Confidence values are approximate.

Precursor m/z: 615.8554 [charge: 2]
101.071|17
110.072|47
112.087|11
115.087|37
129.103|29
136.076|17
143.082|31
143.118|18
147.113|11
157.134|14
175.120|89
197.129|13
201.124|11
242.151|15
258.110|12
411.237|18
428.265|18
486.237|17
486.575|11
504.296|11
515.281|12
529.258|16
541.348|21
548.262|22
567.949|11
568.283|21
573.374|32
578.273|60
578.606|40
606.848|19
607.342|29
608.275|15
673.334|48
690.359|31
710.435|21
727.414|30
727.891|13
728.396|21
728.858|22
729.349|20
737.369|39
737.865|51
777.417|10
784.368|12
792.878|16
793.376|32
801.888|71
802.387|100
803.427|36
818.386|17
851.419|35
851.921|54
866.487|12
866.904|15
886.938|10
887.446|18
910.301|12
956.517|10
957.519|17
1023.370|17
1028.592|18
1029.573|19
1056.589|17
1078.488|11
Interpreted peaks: 175.120: y1 +R | 428.265: y4 +PGV | 541.348: y5 +I | 727.414: y7 +GE | 504.296: b4 | 690.359: b6 +GE | 957.519: b9 +IPG | 1056.589: b10 +V | 411.237: y4-NH3 | 866.487: y8-NH3 | 515.281: y9-NH3++ | 673.334: b6-NH3 | 157.134: a2 | 1028.592: a10 | 606.848: prec-H2O++ | 607.342: prec-NH3++ | 112.087: imm R-NH3 | 136.076: imm Y
Proposed peptides: {"LAYRGEIPGVR": "confident, 99%"}
Modified residues: none; Chemical formula: C55H91N17O15; Theoretical neutral mass: 1229.6881 Da; Matched intensity: 27%; Bond coverage: 5 of 10; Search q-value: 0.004; Cleavage: one end was not made by the enzyme; Order not fixed by the main ion series: L1-R4, G5-E6, P8-G9

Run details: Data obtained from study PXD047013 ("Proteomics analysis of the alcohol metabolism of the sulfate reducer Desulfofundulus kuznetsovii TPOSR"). Taxonomy: Desulfofundulus sp. TPOSR. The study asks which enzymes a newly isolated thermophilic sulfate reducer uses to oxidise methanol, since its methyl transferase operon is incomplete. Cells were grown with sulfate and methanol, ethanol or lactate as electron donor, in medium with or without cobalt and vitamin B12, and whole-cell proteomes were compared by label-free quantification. The sample: strain: TPOSR (DSM 110707); genome: GCF_011393055.1; material: cells; treatment: lactate (20 mM) as electron donor; time: mid-exponential phase. The proteins had been digested by trypsin. Peptides were fragmented with HCD and the spectra were recorded on Orbitrap Exploris 480.